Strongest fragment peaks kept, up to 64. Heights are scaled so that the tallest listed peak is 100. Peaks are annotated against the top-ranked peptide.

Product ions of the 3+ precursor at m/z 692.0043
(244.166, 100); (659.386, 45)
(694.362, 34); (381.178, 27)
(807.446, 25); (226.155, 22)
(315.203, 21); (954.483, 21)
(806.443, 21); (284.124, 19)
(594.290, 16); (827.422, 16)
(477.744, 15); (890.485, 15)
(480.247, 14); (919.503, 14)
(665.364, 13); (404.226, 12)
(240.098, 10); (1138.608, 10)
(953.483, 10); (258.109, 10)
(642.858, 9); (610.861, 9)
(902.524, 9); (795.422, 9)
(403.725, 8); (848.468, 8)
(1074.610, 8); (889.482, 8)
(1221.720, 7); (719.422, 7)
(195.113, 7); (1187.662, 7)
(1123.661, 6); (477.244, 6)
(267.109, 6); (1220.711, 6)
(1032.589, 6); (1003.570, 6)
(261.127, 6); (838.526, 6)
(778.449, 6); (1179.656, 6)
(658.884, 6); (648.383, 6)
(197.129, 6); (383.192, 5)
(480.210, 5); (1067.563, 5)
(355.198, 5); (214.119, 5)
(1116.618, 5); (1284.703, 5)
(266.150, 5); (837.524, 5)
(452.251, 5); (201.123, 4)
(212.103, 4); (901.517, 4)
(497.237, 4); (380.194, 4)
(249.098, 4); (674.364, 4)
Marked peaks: 244.166: y2 +PK, 648.383: y5 +FTR, 719.422: y6 +A, 848.468: y7 +E, 919.503: y8 +A, 1032.589: y9 +L, 1179.656: y10 +F, 827.422: y14^2, 258.109: b2 +EQ, 226.155: y2-H2O, 795.422: y14-CH4SO^2, 240.098: b2-H2O
Putative peptide: EQYPETM[Oxidation]FLAEAFTRPK (99%)
PTMs: oxidation on M7; Molecular formula: C94H140N22O29S; Calculated monoisotopic mass: 2072.9877 Da; Precursor mass error: +1.6 ppm; Matched intensity: 29%; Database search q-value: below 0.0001; Source protein: Alpha-1,4-glucan:maltose-1-phosphate maltosyltransferase (glgE, Q8KAR6); Protein positions: 412-428; Species: Chlorobaculum tepidum; Residues the ladder does not order: E1-Q2, P4-M7, F13-R15, P16-K17

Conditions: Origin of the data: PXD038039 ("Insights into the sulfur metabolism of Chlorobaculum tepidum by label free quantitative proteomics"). The sample material stems from Chlorobaculum tepidum TLS. Recorded for this sample: material: whole cell lysate; time: 20 hours post incubation. Enzyme used for proteolysis: trypsin. MS2 fragmentation method: HCD.